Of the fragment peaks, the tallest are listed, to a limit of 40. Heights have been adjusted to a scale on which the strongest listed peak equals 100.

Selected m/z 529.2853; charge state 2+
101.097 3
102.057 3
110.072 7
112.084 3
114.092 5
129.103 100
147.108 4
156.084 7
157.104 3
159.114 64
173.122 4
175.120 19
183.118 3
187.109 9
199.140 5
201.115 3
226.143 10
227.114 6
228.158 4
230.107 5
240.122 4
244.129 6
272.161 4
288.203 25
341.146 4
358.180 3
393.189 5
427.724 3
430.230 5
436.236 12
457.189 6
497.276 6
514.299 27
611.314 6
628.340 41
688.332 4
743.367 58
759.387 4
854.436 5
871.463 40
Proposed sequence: SVKDNPELR (confidence 0.99)
Mods: none
Molecular formula: C44H76N14O16
Calculated monoisotopic mass: 1056.5564 Da
Mass error: -0.3 ppm
Backbone bonds with an ion: 6 of 8
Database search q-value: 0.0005
Measured neutral mass: 1056.556 Da
Stretches of unproven order: S1-V2, P6-E7
Annotated peaks: a2 at 159.114, y1 at 175.120, b2 at 187.109, KD internal at 244.129, y2 at 288.203, NPE internal at 341.146, y7-NH3++ at 427.724, b4 at 430.230, y7++ at 436.236, y4-NH3 at 497.276, y4 at 514.299, y5-NH3 at 611.314, y5 at 628.340, y6 at 743.367, y7-NH3 at 854.436, y7 at 871.463

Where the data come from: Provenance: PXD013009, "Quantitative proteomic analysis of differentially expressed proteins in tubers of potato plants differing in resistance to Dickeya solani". The sample is from Solanum tuberosum. Recorded for this sample: material: tuber tissue. The peptides result from digestion with trypsin. Source instrument: Q Exactive.